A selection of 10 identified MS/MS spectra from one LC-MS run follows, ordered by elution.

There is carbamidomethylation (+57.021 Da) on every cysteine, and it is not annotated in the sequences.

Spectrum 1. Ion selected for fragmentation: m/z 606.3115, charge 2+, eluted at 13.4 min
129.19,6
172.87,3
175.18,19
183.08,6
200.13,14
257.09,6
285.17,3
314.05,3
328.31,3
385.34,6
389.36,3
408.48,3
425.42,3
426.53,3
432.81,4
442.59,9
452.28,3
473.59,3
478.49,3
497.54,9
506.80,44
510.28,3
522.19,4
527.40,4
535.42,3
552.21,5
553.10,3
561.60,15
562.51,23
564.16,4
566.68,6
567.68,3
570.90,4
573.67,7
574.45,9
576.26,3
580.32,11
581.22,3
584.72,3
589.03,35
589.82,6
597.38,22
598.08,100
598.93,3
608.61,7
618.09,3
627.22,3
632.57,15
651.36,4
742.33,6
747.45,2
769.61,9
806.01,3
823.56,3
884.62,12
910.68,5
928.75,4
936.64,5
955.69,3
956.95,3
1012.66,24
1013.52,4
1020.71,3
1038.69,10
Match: AQGADHATALTR [very strong]
Modified residues: none
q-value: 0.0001
Ions assigned:
129.19,6 = none
172.87,3 = none
175.18,19 = y1
183.08,6 = b2-NH3
200.13,14 = b2
257.09,6 = none
285.17,3 = none
314.05,3 = none
328.31,3 = b4
385.34,6 = none
389.36,3 = y3
408.48,3 = none
425.42,3 = b5-H2O
426.53,3 = none
432.81,4 = none
442.59,9 = none
452.28,3 = none
473.59,3 = none
478.49,3 = none
497.54,9 = none
506.80,44 = y10++
510.28,3 = none
522.19,4 = none
527.40,4 = none
535.42,3 = none
552.21,5 = none
553.10,3 = none
561.60,15 = y5
562.51,23 = none
564.16,4 = none
566.68,6 = none
567.68,3 = none
570.90,4 = none
573.67,7 = none
574.45,9 = none
576.26,3 = none
580.32,11 = b6
581.22,3 = b6 M+1
584.72,3 = none
589.03,35 = none
589.82,6 = none
597.38,22 = precursor-H2O++
598.08,100 = none
598.93,3 = none
608.61,7 = none
618.09,3 = none
627.22,3 = none
632.57,15 = y6
651.36,4 = b7
742.33,6 = none
747.45,2 = none
769.61,9 = y7
806.01,3 = none
823.56,3 = b9
884.62,12 = y8
910.68,5 = none
928.75,4 = none
936.64,5 = b10
955.69,3 = y9
956.95,3 = none
1012.66,24 = y10
1013.52,4 = y10 M+1
1020.71,3 = b11-NH3
1038.69,10 = none

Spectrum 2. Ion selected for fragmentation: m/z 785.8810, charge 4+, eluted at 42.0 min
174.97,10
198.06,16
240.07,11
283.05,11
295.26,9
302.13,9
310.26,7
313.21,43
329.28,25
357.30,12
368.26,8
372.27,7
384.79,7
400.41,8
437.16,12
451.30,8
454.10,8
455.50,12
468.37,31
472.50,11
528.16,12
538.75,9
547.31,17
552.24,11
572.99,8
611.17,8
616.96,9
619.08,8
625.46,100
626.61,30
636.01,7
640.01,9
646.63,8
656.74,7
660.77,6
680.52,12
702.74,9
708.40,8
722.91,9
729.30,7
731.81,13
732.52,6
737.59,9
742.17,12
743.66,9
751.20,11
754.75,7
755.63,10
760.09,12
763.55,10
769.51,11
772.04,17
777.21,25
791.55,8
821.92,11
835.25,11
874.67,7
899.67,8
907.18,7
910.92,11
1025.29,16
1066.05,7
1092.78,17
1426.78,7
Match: QQSQPADPGAVDKVDPNTAEPNAGQPGAAPGR [strong]
Modified residues: none
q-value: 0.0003
Protein: Endolytic murein transglycosylase (mltG, A0A1P8QKY2)
Organism: Methylorubrum extorquens
Ions assigned:
174.97,10 = y1
198.06,16 = none
240.07,11 = none
283.05,11 = none
295.26,9 = none
302.13,9 = none
310.26,7 = none
313.21,43 = y7++
329.28,25 = y3
357.30,12 = none
368.26,8 = none
372.27,7 = none
384.79,7 = none
400.41,8 = y4
437.16,12 = none
451.30,8 = none
454.10,8 = none
455.50,12 = none
468.37,31 = none
472.50,11 = b4
528.16,12 = y6
538.75,9 = none
547.31,17 = none
552.24,11 = b5-NH3
572.99,8 = none
611.17,8 = none
616.96,9 = none
619.08,8 = none
625.46,100 = y7
626.61,30 = y7 M+1
636.01,7 = none
640.01,9 = none
646.63,8 = none
656.74,7 = none
660.77,6 = none
680.52,12 = none
702.74,9 = none
708.40,8 = none
722.91,9 = none
729.30,7 = none
731.81,13 = none
732.52,6 = none
737.59,9 = none
742.17,12 = none
743.66,9 = none
751.20,11 = none
754.75,7 = y16++
755.63,10 = none
760.09,12 = none
763.55,10 = none
769.51,11 = none
772.04,17 = none
777.21,25 = none
791.55,8 = none
821.92,11 = none
835.25,11 = none
874.67,7 = b17++
899.67,8 = none
907.18,7 = none
910.92,11 = none
1025.29,16 = b20++
1066.05,7 = none
1092.78,17 = y12
1426.78,7 = none

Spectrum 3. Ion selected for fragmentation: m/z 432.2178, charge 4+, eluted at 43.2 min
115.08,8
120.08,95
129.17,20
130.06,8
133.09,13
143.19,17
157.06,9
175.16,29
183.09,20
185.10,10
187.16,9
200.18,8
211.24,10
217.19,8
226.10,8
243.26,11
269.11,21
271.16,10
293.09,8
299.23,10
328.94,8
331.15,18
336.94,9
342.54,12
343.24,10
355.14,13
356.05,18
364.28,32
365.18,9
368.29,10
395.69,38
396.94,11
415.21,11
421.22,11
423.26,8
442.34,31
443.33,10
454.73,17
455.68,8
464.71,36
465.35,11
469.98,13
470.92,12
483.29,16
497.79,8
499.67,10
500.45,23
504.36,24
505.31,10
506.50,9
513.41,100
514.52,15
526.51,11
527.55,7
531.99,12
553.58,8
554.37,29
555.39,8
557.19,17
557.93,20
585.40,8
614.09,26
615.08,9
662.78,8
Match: MHVDAFPSNPIGERR [very strong]
Modified residues: none
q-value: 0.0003
Ions assigned:
115.08,8 = none
120.08,95 = imm F
129.17,20 = none
130.06,8 = none
133.09,13 = none
143.19,17 = none
157.06,9 = none
175.16,29 = y1
183.09,20 = none
185.10,10 = none
187.16,9 = none
200.18,8 = none
211.24,10 = none
217.19,8 = none
226.10,8 = none
243.26,11 = none
269.11,21 = b2
271.16,10 = none
293.09,8 = none
299.23,10 = none
328.94,8 = none
331.15,18 = y2
336.94,9 = none
342.54,12 = none
343.24,10 = none
355.14,13 = none
356.05,18 = none
364.28,32 = y6++
365.18,9 = none
368.29,10 = b3
395.69,38 = none
396.94,11 = none
415.21,11 = none
421.22,11 = y7++
423.26,8 = none
442.34,31 = y3-H2O
443.33,10 = none
454.73,17 = none
455.68,8 = none
464.71,36 = y8++
465.35,11 = none
469.98,13 = none
470.92,12 = none
483.29,16 = b4
497.79,8 = none
499.67,10 = none
500.45,23 = b9++
504.36,24 = none
505.31,10 = none
506.50,9 = none
513.41,100 = y9++
514.52,15 = none
526.51,11 = none
527.55,7 = none
531.99,12 = none
553.58,8 = none
554.37,29 = b5
555.39,8 = b5 M+1
557.19,17 = none
557.93,20 = none
585.40,8 = none
614.09,26 = none
615.08,9 = none
662.78,8 = none

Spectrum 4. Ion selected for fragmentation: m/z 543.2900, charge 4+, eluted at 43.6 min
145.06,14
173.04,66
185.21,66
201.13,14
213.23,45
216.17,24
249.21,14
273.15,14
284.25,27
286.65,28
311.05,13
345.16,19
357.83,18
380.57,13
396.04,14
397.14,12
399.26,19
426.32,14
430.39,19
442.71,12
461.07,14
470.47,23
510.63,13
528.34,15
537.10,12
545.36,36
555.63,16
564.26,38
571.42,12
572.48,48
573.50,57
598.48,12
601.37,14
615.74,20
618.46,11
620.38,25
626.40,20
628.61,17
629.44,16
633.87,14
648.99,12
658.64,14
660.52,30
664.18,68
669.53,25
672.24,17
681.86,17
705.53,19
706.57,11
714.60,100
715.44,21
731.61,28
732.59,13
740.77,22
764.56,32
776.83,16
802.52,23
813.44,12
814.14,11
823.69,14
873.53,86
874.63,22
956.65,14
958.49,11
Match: TVTNEVVTAEELGGAKVHTSK [strong]
Modified residues: none
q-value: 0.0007
Ions assigned:
145.06,14 = none
173.04,66 = a2
185.21,66 = none
201.13,14 = b2
213.23,45 = none
216.17,24 = y2-H2O
249.21,14 = none
273.15,14 = none
284.25,27 = b3-H2O
286.65,28 = none
311.05,13 = none
345.16,19 = none
357.83,18 = none
380.57,13 = none
396.04,14 = none
397.14,12 = none
399.26,19 = none
426.32,14 = none
430.39,19 = none
442.71,12 = none
461.07,14 = none
470.47,23 = none
510.63,13 = none
528.34,15 = none
537.10,12 = none
545.36,36 = b5
555.63,16 = none
564.26,38 = y11++
571.42,12 = y5
572.48,48 = none
573.50,57 = none
598.48,12 = none
601.37,14 = none
615.74,20 = none
618.46,11 = none
620.38,25 = none
626.40,20 = b6-H2O
628.61,17 = y12++
629.44,16 = none
633.87,14 = none
648.99,12 = none
658.64,14 = none
660.52,30 = none
664.18,68 = y13++
669.53,25 = none
672.24,17 = b13++
681.86,17 = none
705.53,19 = none
706.57,11 = none
714.60,100 = y14++
715.44,21 = none
731.61,28 = none
732.59,13 = none
740.77,22 = none
764.56,32 = none
776.83,16 = none
802.52,23 = none
813.44,12 = y16++
814.14,11 = none
823.69,14 = none
873.53,86 = none
874.63,22 = none
956.65,14 = none
958.49,11 = none

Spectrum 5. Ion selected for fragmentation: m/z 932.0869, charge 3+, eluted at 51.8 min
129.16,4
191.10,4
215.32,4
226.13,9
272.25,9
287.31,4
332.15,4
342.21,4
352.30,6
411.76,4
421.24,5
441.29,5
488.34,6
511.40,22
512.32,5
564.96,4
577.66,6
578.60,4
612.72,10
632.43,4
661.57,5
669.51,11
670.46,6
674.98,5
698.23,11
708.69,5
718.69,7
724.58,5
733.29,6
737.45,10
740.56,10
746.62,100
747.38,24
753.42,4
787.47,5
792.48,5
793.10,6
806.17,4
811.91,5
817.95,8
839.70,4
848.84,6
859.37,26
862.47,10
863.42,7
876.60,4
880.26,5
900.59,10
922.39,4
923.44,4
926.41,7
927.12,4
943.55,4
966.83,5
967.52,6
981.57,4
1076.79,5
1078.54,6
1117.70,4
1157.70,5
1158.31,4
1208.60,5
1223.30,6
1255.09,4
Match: MSEDPDGMAGSPQPGPSQGEVQTPAAPR [strong]
Modified residues: none
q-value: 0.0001
Ions assigned:
129.16,4 = none
191.10,4 = none
215.32,4 = none
226.13,9 = none
272.25,9 = y2
287.31,4 = none
332.15,4 = none
342.21,4 = none
352.30,6 = none
411.76,4 = none
421.24,5 = none
441.29,5 = none
488.34,6 = none
511.40,22 = y5
512.32,5 = y5 M+1
564.96,4 = none
577.66,6 = none
578.60,4 = none
612.72,10 = none
632.43,4 = none
661.57,5 = none
669.51,11 = y13++
670.46,6 = none
674.98,5 = none
698.23,11 = y14++
708.69,5 = none
718.69,7 = none
724.58,5 = none
733.29,6 = none
737.45,10 = y15-H2O++
740.56,10 = y7
746.62,100 = y15++
747.38,24 = none
753.42,4 = none
787.47,5 = none
792.48,5 = none
793.10,6 = none
806.17,4 = none
811.91,5 = none
817.95,8 = none
839.70,4 = y8
848.84,6 = none
859.37,26 = y17++
862.47,10 = none
863.42,7 = none
876.60,4 = none
880.26,5 = none
900.59,10 = none
922.39,4 = none
923.44,4 = none
926.41,7 = none
927.12,4 = none
943.55,4 = none
966.83,5 = y20++
967.52,6 = none
981.57,4 = none
1076.79,5 = none
1078.54,6 = b11
1117.70,4 = none
1157.70,5 = none
1158.31,4 = none
1208.60,5 = none
1223.30,6 = none
1255.09,4 = none

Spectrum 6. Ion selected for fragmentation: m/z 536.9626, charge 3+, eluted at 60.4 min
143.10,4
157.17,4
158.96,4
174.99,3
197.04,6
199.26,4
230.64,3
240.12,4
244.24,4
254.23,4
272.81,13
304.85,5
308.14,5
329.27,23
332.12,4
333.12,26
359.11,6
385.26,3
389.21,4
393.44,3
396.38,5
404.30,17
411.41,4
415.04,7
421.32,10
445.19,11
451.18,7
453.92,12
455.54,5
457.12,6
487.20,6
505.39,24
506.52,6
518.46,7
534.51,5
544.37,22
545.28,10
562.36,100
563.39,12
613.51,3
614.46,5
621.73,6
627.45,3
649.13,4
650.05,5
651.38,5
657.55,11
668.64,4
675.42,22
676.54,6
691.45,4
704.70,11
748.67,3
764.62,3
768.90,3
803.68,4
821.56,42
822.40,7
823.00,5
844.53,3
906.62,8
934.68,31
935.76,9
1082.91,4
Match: VAHLLDDGLLGTAGTR [very strong]
Modified residues: none
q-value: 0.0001
Protein: Hydrogenobyrinate a,c-diamide synthase (cobB, A0AAX3WK85)
Organism: Methylorubrum extorquens
Ions assigned:
143.10,4 = a2
157.17,4 = y1-H2O
158.96,4 = none
174.99,3 = none
197.04,6 = none
199.26,4 = none
230.64,3 = none
240.12,4 = none
244.24,4 = none
254.23,4 = none
272.81,13 = none
304.85,5 = none
308.14,5 = b3
329.27,23 = none
332.12,4 = none
333.12,26 = y3
359.11,6 = none
385.26,3 = none
389.21,4 = none
393.44,3 = none
396.38,5 = none
404.30,17 = y4
411.41,4 = b8++
415.04,7 = none
421.32,10 = b4
445.19,11 = none
451.18,7 = none
453.92,12 = none
455.54,5 = none
457.12,6 = none
487.20,6 = none
505.39,24 = y5
506.52,6 = y5 M+1
518.46,7 = none
534.51,5 = b5
544.37,22 = none
545.28,10 = none
562.36,100 = y6
563.39,12 = y6 M+1
613.51,3 = none
614.46,5 = none
621.73,6 = none
627.45,3 = none
649.13,4 = none
650.05,5 = none
651.38,5 = y13++
657.55,11 = none
668.64,4 = none
675.42,22 = y7
676.54,6 = y7 M+1
691.45,4 = none
704.70,11 = none
748.67,3 = none
764.62,3 = none
768.90,3 = none
803.68,4 = none
821.56,42 = b8
822.40,7 = b8 M+1
823.00,5 = none
844.53,3 = none
906.62,8 = none
934.68,31 = b9
935.76,9 = b9 M+1
1082.91,4 = none

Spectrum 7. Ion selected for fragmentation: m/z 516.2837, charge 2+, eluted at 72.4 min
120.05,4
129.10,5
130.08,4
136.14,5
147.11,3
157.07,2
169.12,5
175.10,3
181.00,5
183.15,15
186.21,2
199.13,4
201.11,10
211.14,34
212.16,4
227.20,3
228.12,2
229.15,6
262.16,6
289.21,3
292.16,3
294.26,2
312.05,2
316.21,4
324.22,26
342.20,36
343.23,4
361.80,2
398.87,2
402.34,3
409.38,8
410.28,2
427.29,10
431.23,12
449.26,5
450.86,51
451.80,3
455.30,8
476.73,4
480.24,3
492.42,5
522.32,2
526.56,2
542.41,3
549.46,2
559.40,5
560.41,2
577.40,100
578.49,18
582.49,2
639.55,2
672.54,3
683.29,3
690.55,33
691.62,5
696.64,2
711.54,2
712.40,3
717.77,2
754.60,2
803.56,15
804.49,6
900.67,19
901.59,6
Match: MPLIPAFDK [very strong]
Modified residues: none
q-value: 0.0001
Protein: Probable cytosol aminopeptidase (pepA, A9VXD6)
Organism: Methylorubrum extorquens
Ions assigned:
120.05,4 = imm F
129.10,5 = y1-H2O
130.08,4 = none
136.14,5 = none
147.11,3 = y1
157.07,2 = none
169.12,5 = none
175.10,3 = none
181.00,5 = none
183.15,15 = none
186.21,2 = none
199.13,4 = none
201.11,10 = a2
211.14,34 = b2-H2O
212.16,4 = none
227.20,3 = none
228.12,2 = none
229.15,6 = b2
262.16,6 = y2
289.21,3 = none
292.16,3 = none
294.26,2 = none
312.05,2 = none
316.21,4 = none
324.22,26 = b3-H2O
342.20,36 = b3
343.23,4 = none
361.80,2 = none
398.87,2 = none
402.34,3 = none
409.38,8 = y3
410.28,2 = y3 M+1
427.29,10 = a4
431.23,12 = none
449.26,5 = none
450.86,51 = y8++
451.80,3 = none
455.30,8 = b4
476.73,4 = none
480.24,3 = y4
492.42,5 = none
522.32,2 = none
526.56,2 = none
542.41,3 = none
549.46,2 = none
559.40,5 = y5-H2O
560.41,2 = none
577.40,100 = y5
578.49,18 = y5 M+1
582.49,2 = none
639.55,2 = none
672.54,3 = y6-H2O
683.29,3 = none
690.55,33 = y6
691.62,5 = y6 M+1
696.64,2 = none
711.54,2 = none
712.40,3 = none
717.77,2 = none
754.60,2 = none
803.56,15 = y7
804.49,6 = y7 M+1
900.67,19 = y8
901.59,6 = y8 M+1

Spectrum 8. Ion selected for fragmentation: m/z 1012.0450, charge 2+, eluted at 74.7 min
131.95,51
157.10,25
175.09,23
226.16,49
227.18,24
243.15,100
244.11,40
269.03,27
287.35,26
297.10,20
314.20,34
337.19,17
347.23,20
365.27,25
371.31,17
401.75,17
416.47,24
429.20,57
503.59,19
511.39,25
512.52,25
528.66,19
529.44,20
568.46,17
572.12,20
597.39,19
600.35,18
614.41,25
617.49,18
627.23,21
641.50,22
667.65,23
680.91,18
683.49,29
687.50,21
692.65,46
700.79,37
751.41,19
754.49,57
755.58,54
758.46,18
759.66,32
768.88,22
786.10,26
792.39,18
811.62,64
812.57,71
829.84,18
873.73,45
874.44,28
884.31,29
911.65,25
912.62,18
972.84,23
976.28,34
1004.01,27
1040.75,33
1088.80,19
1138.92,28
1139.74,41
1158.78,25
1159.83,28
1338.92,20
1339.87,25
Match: SAGALEGVTVVEVGPGPGGLTR [very strong]
Modified residues: none
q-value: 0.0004
Protein: Ribosomal RNA small subunit methyltransferase A (rsmA, A0AAX3WBP4)
Organism: Methylorubrum extorquens
Ions assigned:
131.95,51 = none
157.10,25 = y1-H2O
175.09,23 = y1
226.16,49 = none
227.18,24 = none
243.15,100 = none
244.11,40 = none
269.03,27 = b4-H2O
287.35,26 = b4
297.10,20 = none
314.20,34 = none
337.19,17 = none
347.23,20 = none
365.27,25 = none
371.31,17 = y3-H2O
401.75,17 = none
416.47,24 = none
429.20,57 = none
503.59,19 = y5
511.39,25 = b6-H2O
512.52,25 = none
528.66,19 = none
529.44,20 = b6
568.46,17 = b7-H2O
572.12,20 = none
597.39,19 = none
600.35,18 = y6
614.41,25 = none
617.49,18 = none
627.23,21 = none
641.50,22 = none
667.65,23 = none
680.91,18 = none
683.49,29 = none
687.50,21 = none
692.65,46 = none
700.79,37 = none
751.41,19 = none
754.49,57 = y8
755.58,54 = none
758.46,18 = a9
759.66,32 = none
768.88,22 = none
786.10,26 = none
792.39,18 = none
811.62,64 = y9
812.57,71 = y17++
829.84,18 = none
873.73,45 = none
874.44,28 = none
884.31,29 = none
911.65,25 = none
912.62,18 = none
972.84,23 = none
976.28,34 = none
1004.01,27 = none
1040.75,33 = none
1088.80,19 = none
1138.92,28 = y12
1139.74,41 = none
1158.78,25 = none
1159.83,28 = none
1338.92,20 = y14
1339.87,25 = none

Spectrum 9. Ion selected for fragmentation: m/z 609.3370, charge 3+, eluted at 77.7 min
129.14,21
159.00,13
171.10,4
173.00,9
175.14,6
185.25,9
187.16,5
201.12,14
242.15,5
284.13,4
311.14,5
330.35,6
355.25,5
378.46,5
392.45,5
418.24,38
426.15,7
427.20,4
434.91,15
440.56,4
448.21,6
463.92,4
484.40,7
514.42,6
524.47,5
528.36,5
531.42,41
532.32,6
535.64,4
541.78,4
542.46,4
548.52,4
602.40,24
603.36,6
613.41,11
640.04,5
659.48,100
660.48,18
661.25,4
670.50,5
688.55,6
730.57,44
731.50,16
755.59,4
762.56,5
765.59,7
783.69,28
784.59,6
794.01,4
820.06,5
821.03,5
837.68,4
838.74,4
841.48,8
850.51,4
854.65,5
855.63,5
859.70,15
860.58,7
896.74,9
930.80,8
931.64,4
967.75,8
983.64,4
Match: LKELEGLLAEAGALNER [very strong]
Modified residues: none
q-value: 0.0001
Ions assigned:
129.14,21 = none
159.00,13 = none
171.10,4 = none
173.00,9 = none
175.14,6 = y1
185.25,9 = none
187.16,5 = none
201.12,14 = none
242.15,5 = none
284.13,4 = none
311.14,5 = none
330.35,6 = none
355.25,5 = none
378.46,5 = none
392.45,5 = none
418.24,38 = y3
426.15,7 = none
427.20,4 = none
434.91,15 = none
440.56,4 = none
448.21,6 = none
463.92,4 = none
484.40,7 = none
514.42,6 = none
524.47,5 = none
528.36,5 = none
531.42,41 = y4
532.32,6 = y4 M+1
535.64,4 = none
541.78,4 = none
542.46,4 = none
548.52,4 = none
602.40,24 = y5
603.36,6 = y5 M+1
613.41,11 = b5
640.04,5 = none
659.48,100 = y6
660.48,18 = y6 M+1
661.25,4 = none
670.50,5 = b6
688.55,6 = none
730.57,44 = y7
731.50,16 = y7 M+1
755.59,4 = none
762.56,5 = none
765.59,7 = b7-H2O
783.69,28 = b7
784.59,6 = b7 M+1
794.01,4 = none
820.06,5 = none
821.03,5 = none
837.68,4 = none
838.74,4 = none
841.48,8 = y8-H2O
850.51,4 = none
854.65,5 = none
855.63,5 = none
859.70,15 = y8
860.58,7 = y8 M+1
896.74,9 = b8
930.80,8 = y9
931.64,4 = y9 M+1
967.75,8 = b9
983.64,4 = none

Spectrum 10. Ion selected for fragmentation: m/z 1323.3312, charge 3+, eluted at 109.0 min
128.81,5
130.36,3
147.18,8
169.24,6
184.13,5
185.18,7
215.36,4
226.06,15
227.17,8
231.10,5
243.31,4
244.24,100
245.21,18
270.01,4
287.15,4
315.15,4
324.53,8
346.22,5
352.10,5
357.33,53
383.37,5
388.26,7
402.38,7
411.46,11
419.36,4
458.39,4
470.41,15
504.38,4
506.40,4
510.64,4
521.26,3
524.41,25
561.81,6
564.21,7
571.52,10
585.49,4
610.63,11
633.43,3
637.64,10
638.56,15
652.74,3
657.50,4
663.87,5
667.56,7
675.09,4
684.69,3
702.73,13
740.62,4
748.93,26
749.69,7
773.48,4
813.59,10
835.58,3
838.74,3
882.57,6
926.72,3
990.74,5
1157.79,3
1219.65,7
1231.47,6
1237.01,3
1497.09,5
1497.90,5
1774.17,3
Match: LIPAELPTAEGAAATGAGSDAAMEFEPNEETILETLLPK [strong]
Modified residues: none
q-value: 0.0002
Protein: ATP synthase gamma chain (atpG, A9W2R2)
Organism: Methylorubrum extorquens
Ions assigned:
128.81,5 = none
130.36,3 = none
147.18,8 = y1
169.24,6 = none
184.13,5 = none
185.18,7 = none
215.36,4 = none
226.06,15 = none
227.17,8 = none
231.10,5 = none
243.31,4 = none
244.24,100 = y2
245.21,18 = none
270.01,4 = none
287.15,4 = none
315.15,4 = none
324.53,8 = none
346.22,5 = none
352.10,5 = none
357.33,53 = y3
383.37,5 = none
388.26,7 = none
402.38,7 = none
411.46,11 = none
419.36,4 = none
458.39,4 = none
470.41,15 = y4
504.38,4 = none
506.40,4 = b5-H2O
510.64,4 = none
521.26,3 = none
524.41,25 = b5
561.81,6 = none
564.21,7 = none
571.52,10 = y5
585.49,4 = none
610.63,11 = none
633.43,3 = none
637.64,10 = b6
638.56,15 = none
652.74,3 = none
657.50,4 = none
663.87,5 = none
667.56,7 = none
675.09,4 = none
684.69,3 = none
702.73,13 = none
740.62,4 = none
748.93,26 = y13++
749.69,7 = none
773.48,4 = none
813.59,10 = y7
835.58,3 = b8
838.74,3 = none
882.57,6 = none
926.72,3 = y8
990.74,5 = none
1157.79,3 = none
1219.65,7 = none
1231.47,6 = none
1237.01,3 = none
1497.09,5 = none
1497.90,5 = none
1774.17,3 = none

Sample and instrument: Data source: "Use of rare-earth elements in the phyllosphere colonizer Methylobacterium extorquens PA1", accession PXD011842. This sample is of Methylorubrum extorquens PA1 origin. Sample details: strain: PA1; material: bacterial cells. Enzymatic digestion was performed using trypsin. Spectra were recorded on Orbitrap Fusion using HCD fragmentation. Fragment tolerance: 0.5 m/z.